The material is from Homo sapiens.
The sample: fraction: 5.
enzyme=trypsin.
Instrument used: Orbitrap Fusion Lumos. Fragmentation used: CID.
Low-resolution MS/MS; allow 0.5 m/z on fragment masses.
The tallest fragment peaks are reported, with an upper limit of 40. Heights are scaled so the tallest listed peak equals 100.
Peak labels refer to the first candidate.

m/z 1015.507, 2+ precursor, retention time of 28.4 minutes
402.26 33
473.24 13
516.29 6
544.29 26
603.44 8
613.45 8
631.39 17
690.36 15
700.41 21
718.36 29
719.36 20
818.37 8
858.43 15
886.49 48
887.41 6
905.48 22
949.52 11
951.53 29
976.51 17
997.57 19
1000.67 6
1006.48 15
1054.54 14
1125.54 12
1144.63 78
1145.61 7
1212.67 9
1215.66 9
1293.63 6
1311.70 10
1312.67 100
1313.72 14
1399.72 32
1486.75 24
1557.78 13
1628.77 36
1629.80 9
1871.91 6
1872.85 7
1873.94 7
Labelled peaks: y8 719.36, y9 818.37, y10 905.48, y11 976.51, y13 1144.63, y14 1215.66, y15 1312.67, y16 1399.72, y17 1486.75, y18 1557.78, y19 1628.77, b2 402.26, b3 473.24, b4 544.29, b5 631.39, b6 718.36, b8 886.49, b10 1054.54, b11 1125.54, b12 1212.67, b13 1311.70, b5-H2O 613.45, b6-H2O 700.41, b13-H2O 1293.63, a4 516.29, a5 603.44, a6 690.36, a8 858.43, p-H2O(2+) 1006.48, y13 M+1 1145.61, y15 M+1 1313.72, y19 M+1 1629.80
Best candidate: [TMT6plex]-GDAASSPAPAASVGSSQGGAR
Confidence: confident
Modifications: a TMT 6/10/11-plex tag on the N-terminus | Chemical formula: C79[13C]4H137N26[15N]O32 | Calculated monoisotopic mass: 2029.0027 Da | Matched intensity: 89% | Backbone bonds with an ion: 11 of 20 | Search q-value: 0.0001 | From protein: Chromosome transmission fidelity protein 18 homolog (CHTF18, Q8WVB6) | Order taken from the database: G1-D2, P9-A10, G14-R21